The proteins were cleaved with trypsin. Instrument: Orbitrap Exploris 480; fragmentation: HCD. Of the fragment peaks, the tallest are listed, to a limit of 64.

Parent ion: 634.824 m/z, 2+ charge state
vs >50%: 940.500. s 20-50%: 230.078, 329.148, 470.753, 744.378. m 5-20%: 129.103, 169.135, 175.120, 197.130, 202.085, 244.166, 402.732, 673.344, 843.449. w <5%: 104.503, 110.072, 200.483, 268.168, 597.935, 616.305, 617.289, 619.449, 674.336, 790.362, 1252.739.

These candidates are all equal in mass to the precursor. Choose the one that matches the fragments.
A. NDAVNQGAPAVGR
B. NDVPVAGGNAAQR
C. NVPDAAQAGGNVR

Answer: B

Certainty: 99%
Peaks accounted for:
- 169.135: int(VP-CO)
- 175.120: y1
- 197.130: int(VP)
- 202.085: a2
- 230.078: b2
- 268.168: int(PVA)
- 329.148: b3
- 470.753: y10^2
- 673.344: y7
- 744.378: y8
- 843.449: y9
- 940.500: y10